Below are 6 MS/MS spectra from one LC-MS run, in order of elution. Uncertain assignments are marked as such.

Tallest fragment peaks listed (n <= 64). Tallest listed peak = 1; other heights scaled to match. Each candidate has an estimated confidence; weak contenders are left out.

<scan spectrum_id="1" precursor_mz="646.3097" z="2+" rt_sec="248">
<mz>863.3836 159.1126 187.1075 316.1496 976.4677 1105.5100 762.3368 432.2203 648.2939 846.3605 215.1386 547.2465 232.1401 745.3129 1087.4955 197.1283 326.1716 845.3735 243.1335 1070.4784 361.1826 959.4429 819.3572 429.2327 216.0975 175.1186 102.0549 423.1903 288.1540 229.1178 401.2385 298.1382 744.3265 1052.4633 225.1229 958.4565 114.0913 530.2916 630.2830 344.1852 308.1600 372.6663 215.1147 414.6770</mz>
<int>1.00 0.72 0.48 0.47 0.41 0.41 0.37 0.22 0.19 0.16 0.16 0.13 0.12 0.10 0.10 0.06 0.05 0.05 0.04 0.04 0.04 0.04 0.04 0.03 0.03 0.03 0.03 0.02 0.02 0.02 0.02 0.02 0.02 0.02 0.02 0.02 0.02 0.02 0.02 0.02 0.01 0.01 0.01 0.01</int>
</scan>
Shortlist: unassigned

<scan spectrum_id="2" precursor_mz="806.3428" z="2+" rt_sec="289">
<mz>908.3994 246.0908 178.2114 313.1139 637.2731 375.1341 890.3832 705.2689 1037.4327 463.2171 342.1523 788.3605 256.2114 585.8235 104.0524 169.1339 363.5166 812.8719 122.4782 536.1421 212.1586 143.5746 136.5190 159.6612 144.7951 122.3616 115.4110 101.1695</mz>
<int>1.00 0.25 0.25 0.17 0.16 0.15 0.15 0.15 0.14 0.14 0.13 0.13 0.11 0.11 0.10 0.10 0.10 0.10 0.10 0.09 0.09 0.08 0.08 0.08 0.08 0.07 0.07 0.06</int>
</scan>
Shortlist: no peptide assigned

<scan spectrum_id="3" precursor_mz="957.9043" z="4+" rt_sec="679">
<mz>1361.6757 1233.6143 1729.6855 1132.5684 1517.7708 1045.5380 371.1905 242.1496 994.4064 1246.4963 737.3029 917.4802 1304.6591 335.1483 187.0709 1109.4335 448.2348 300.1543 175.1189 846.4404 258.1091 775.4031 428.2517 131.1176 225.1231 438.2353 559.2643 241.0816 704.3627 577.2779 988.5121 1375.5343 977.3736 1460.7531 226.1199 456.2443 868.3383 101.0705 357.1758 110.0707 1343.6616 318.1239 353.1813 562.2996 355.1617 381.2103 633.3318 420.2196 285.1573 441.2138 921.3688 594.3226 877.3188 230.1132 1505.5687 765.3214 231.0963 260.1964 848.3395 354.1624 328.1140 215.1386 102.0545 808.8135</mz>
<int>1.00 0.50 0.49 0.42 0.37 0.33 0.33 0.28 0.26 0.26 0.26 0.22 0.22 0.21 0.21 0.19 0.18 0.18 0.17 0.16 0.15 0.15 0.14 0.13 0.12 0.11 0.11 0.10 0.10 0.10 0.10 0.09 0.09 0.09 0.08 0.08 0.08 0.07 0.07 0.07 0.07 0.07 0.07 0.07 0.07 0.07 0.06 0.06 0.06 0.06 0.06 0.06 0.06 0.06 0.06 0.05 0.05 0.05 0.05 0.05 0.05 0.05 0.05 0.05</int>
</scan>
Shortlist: none found

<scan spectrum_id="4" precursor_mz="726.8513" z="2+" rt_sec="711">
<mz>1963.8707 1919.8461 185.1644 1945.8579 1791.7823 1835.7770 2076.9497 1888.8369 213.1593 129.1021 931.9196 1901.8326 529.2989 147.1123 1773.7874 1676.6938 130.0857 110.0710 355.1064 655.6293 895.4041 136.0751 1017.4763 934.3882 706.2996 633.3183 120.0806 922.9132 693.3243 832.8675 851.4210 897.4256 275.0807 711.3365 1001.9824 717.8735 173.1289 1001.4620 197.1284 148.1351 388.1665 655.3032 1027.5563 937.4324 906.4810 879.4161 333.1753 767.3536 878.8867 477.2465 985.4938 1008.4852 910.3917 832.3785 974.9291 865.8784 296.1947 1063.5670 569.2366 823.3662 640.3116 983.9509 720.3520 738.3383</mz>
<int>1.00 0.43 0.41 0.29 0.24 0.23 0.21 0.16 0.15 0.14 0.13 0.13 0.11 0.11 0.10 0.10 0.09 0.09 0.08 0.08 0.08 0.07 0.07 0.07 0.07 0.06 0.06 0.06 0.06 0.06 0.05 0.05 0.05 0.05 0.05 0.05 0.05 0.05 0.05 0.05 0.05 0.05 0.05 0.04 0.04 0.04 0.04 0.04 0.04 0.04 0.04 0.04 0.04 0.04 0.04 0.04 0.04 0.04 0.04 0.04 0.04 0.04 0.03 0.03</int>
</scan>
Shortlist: no reliable match

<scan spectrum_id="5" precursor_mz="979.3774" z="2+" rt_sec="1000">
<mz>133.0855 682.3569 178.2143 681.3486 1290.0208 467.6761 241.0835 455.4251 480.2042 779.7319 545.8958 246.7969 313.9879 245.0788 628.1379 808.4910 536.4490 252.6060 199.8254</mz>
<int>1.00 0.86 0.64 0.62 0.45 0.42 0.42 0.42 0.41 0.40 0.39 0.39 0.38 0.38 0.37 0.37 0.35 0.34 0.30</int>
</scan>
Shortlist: no reliable match

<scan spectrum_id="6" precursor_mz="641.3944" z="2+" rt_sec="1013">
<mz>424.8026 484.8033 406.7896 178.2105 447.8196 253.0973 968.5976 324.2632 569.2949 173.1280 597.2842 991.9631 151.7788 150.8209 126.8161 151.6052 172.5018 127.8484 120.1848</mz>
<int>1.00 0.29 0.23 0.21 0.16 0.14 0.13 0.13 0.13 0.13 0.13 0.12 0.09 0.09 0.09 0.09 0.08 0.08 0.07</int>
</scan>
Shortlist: no reliable match

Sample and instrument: Recorded for this sample: material: cells. Enzyme used for proteolysis: trypsin. Tandem mass spectra were obtained on Orbitrap Fusion Lumos.